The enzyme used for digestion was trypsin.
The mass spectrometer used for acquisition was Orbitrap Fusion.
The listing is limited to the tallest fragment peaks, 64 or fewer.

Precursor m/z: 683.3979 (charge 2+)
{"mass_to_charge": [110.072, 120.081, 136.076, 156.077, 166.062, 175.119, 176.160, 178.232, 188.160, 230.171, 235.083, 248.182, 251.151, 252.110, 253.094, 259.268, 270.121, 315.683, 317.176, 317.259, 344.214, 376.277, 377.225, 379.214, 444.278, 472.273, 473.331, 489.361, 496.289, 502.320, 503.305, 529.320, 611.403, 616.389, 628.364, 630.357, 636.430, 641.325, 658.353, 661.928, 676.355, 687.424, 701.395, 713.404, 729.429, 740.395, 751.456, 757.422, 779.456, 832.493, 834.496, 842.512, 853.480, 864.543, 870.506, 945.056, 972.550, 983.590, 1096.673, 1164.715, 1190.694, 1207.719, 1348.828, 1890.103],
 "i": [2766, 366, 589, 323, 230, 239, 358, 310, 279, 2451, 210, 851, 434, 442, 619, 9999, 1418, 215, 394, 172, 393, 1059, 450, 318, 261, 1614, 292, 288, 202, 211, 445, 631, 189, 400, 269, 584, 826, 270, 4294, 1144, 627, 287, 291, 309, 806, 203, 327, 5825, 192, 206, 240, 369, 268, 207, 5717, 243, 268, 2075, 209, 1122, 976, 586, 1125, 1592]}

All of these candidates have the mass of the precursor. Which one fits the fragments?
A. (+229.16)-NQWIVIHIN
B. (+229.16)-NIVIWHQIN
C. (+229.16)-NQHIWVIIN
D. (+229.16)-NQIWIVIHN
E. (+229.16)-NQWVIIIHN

E
Ion matches (b and y): 6 for A, 1 for B, 2 for C, 5 for D and 9 for E.

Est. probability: 99%
Fragment annotation:
b4	757.422
b5	870.506
b3	658.353
imm H	110.072
whole tag	230.171
b6	983.590
b2	472.273
y2	270.121
a4	729.429
y2-NH3	253.094
a3	630.357
y2-H2O	252.110
internal IH	251.151
b1	344.214
a5	842.512
b3-NH3	641.325
b5-NH3	853.480
a2	444.278
b7	1096.673
b4-NH3	740.395
y4	496.289